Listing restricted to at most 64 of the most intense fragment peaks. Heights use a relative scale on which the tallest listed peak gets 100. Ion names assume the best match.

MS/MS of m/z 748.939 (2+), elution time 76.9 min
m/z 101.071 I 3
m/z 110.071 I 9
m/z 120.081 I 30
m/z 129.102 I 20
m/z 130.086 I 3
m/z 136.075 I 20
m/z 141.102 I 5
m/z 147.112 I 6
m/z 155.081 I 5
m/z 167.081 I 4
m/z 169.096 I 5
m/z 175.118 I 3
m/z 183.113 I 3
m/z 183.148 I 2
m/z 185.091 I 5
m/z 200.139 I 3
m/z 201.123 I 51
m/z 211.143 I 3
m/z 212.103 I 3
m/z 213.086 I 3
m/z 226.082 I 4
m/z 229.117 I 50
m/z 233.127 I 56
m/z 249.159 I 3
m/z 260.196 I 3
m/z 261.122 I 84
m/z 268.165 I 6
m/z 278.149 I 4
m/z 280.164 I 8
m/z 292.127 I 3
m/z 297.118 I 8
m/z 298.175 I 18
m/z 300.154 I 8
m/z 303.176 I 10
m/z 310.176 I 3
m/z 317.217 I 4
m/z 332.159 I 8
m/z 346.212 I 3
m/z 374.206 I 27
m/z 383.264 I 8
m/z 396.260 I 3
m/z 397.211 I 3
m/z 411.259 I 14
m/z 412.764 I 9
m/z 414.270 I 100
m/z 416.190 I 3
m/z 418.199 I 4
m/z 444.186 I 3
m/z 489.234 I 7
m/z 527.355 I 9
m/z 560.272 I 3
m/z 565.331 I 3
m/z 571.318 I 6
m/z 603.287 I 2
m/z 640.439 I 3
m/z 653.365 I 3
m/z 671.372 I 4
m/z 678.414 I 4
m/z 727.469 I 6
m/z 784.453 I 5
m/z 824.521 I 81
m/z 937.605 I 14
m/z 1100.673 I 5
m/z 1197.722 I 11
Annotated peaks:
| m/z | ion |
|---|---|
| 147.112 | y1 +K |
| 260.196 | y2 +L |
| 317.217 | y3 +G |
| 414.270 | y4 +P |
| 527.355 | y5 +I |
| 640.439 | y6 +I |
| 727.469 | y7 +S |
| 824.521 | y8 +P |
| 412.764 | y8^2 |
| 937.605 | y9 +L |
| 1100.673 | y10 +Y |
| 1197.722 | y11 +P |
| 229.117 | b2 +DL |
| 300.154 | b3 +A |
| 397.211 | b4 +P |
| 560.272 | b5 +Y |
| 129.102 | y1-18 |
| 130.086 | y1-17 |
| 396.260 | y4-18 |
| 201.123 | a2 |
| 141.102 | int. AP-28 |
| 155.081 | int. PG |
| 167.081 | int. PS-18 |
| 169.096 | int. AP |
| 183.148 | int. LP-28 |
| 185.091 | int. PS |
| 211.143 | int. LP |
| 233.127 | int. PY-28 |
| 261.122 | int. PY |
| 268.165 | int. IPG |
| 280.164 | int. LPS-18 |
| 298.175 | int. LPS |
| 332.159 | int. APY |
| 374.206 | int. PYL |
| 411.259 | int. LPSI |
| 565.331 | int. PSIIPG |
| 671.372 | int. PYLPSI |
| 136.075 | imm Y |
Top hit: DLAPYLPSIIPGLK
Match confidence: 99%
Mods: none
Formula: C72H117N15O19
Theoretical neutral mass: 1495.8650 Da
Explained intensity: 83%
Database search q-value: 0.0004
Source protein: Lethal (3) 80Fj, isoform A (l(3)80Fj, Q7PLL6)
Position in protein: 1608-1621
Order not shown by the fragments: D1-L2

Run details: Biological source: Drosophila melanogaster. Sample conditions: strain: w1118; material: ovary; genotype: wild type (control); time: 3-5 days old; treatment: Nxf3 immunoprecipitation; extract: anti-Nxf3 immunoprecipitate, on-bead trypsin digest. Proteins were subjected to digestion with trypsin. The spectra come from Q Exactive HF, and fragmentation was by HCD.